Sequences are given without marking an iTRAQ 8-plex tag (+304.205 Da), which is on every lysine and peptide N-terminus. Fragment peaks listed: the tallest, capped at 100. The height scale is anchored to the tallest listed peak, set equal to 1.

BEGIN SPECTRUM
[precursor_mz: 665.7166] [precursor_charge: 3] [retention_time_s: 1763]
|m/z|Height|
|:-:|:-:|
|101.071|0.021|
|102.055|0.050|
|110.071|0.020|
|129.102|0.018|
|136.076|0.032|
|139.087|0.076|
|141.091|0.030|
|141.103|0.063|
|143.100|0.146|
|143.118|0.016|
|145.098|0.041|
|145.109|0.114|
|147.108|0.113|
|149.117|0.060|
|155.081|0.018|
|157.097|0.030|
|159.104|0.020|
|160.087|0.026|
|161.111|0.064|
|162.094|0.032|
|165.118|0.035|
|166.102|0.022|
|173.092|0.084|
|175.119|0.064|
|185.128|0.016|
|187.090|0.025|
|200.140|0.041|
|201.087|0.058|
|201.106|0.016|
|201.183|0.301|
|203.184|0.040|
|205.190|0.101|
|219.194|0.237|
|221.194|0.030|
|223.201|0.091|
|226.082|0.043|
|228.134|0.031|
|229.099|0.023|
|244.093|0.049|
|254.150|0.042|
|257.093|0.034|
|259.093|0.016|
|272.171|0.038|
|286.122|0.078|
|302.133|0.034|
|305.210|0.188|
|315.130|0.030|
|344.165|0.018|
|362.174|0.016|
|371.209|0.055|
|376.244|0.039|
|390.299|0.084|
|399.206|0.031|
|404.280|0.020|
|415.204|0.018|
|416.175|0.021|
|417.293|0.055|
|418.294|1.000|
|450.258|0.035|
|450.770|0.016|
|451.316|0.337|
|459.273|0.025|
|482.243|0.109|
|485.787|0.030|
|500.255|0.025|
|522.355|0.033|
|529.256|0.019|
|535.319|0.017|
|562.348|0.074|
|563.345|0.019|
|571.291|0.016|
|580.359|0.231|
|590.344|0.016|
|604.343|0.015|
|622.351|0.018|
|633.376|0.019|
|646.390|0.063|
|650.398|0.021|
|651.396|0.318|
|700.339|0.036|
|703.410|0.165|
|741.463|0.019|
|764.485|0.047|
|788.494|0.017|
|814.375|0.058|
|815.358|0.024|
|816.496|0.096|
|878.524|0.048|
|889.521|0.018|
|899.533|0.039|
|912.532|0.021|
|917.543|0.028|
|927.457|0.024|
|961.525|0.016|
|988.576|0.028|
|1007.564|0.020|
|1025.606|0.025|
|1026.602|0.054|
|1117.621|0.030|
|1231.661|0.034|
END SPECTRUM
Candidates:
1. IPMGITAENLAEK: 99%
Molecular formula: C74[13C]14H151N21[15N]2O26S
Precursor error: -2.6 ppm
Share of listed intensity explained: 55%
Bonds covered: 11 of 12
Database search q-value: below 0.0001
Order not fixed by the main ion series: P2-M3
Peak annotations:
m/z 418.29: b1
m/z 451.32: y1
m/z 651.40: y3
m/z 580.36: y2
m/z 305.21: intact tag
m/z 703.41: b4
m/z 816.50: b5
m/z 173.09: int TA
m/z 390.30: a1
m/z 286.12: int PMG
m/z 562.35: y2-H2O
m/z 646.39: b3
m/z 201.09: int AE
m/z 102.06: immonium E
m/z 244.09: int EN
m/z 878.52: y5
m/z 764.49: y4
m/z 226.08: int EN-H2O
m/z 200.14: int NL-CO
m/z 145.10: int TA-CO
m/z 899.53: b6-H2O
m/z 1231.66: b9
m/z 302.13: int TAE
m/z 228.13: int NL
m/z 399.21: int PMGI
m/z 315.13: int AEN
m/z 1117.62: b8
m/z 917.54: b6
m/z 988.58: b7
m/z 500.26: int PMGIT
m/z 229.10: int PM
m/z 416.18: int TAEN
m/z 1007.56: y6
m/z 155.08: int TA-H2O
m/z 788.49: a5
m/z 201.11: int PM-CO
m/z 185.13: int LA
m/z 571.29: int PMGITA

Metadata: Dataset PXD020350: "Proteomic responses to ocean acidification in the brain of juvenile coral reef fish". Species sampled: Acanthochromis polyacanthus. Cleavage enzyme: trypsin. Note that the instrument was Q Exactive HF.